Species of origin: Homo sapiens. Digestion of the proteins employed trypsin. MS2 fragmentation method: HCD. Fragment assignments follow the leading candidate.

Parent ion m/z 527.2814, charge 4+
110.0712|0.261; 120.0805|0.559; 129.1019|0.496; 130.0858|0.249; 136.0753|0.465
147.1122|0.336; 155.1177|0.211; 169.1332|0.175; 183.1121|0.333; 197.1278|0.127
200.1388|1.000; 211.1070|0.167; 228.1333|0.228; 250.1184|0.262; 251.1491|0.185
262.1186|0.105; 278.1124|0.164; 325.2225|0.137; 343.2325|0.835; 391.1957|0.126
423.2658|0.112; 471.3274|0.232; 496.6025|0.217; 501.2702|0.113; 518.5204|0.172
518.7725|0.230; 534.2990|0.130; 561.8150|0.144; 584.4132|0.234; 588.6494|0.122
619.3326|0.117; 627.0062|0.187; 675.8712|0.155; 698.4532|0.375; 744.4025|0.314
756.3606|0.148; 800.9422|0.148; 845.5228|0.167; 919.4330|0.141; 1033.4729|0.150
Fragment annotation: 147.1122 = y1 +K | 343.2325 = y3 +PV | 471.3274 = y4 +K | 584.4132 = y5 +L | 698.4532 = y6 +N | 845.5228 = y7 +F | 423.2658 = y7^2+ | 561.8150 = y9^2+ +YN | 619.3326 = y10^2+ +D | 675.8712 = y11^2+ +L | 744.4025 = y12^2+ +H | 496.6025 = y12^3+ | 800.9422 = y13^2+ +L | 534.2990 = y13^3+ | 588.6494 = y14^3+ +Y | 228.1333 = b2 +NL | 129.1019 = y1-H2O | 130.0858 = y1-NH3 | 325.2225 = y3-H2O | 211.1070 = b2-NH3 | 200.1388 = a2 | 169.1332 = PV-CO internal | 197.1278 = PV internal | 250.1184 = NY-CO internal | 251.1491 = LH internal | 262.1186 = NF internal | 278.1124 = NY internal | 391.1957 = LNY internal | 110.0712 = immonium H | 120.0805 = immonium F | 136.0753 = immonium Y
First choice: NLNYLHLDYNFNLKPVK with an M+1 precursor
ID confidence: 70%
Also possible: NLN(deam)YLHLDYNFNLKPVK (prob. 20%)
Source protein: Pre-mRNA-processing-splicing factor 8 (PRPF8, Q6P2Q9)
Position in protein: 512-528
Observed mass: 2105.096 Da (M+1 peak)